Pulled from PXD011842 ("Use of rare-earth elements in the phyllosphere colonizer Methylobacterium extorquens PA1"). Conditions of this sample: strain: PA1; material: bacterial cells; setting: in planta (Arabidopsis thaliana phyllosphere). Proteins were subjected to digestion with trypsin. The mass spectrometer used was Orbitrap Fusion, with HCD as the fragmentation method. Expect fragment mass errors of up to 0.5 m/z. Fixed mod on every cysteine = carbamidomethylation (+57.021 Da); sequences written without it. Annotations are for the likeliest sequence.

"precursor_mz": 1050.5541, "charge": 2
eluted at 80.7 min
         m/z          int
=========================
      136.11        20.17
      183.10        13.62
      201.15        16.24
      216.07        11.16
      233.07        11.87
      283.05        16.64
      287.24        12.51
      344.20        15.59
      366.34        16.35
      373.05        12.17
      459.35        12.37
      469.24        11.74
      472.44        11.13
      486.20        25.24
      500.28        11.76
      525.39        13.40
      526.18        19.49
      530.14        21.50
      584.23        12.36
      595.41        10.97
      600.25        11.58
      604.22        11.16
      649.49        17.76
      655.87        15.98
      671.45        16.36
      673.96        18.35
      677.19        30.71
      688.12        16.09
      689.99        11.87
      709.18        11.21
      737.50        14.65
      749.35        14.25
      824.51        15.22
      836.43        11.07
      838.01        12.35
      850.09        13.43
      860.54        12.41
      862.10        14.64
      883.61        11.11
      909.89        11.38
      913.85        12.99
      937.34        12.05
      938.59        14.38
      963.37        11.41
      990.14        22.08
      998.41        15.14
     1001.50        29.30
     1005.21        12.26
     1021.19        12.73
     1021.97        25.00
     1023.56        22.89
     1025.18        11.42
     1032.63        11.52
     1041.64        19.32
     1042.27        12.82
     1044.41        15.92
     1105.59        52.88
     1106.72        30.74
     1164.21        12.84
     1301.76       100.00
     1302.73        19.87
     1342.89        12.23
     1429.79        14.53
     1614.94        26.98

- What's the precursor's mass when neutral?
  Take the m/z, subtract 1.00728, multiply what remains by 2, and you get 2099.094 Da.

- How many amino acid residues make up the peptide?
  21 residues in total.

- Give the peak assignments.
  183.10: b2-NH3
283.05: b3-H2O
459.35: y4
469.24: b5-NH3
486.20: b5
525.39: b6-H2O
526.18: b6-NH3
530.14: y5
600.25: b7
671.45: b8
677.19: y6
824.51: y7
937.34: y8
1041.64: parent-H2O(2+)
1105.59: y10
1106.72: y10 iso1
1301.76: y12
1302.73: y12 iso1
1429.79: y13
1614.94: y16

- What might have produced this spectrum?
  AQTNAGGAQPVPALFFAGVQR
Reliability: high
Lower-ranked matches: none close

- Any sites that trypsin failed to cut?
  Missed cleavages: none.

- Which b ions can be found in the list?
  b5, b7 and b8.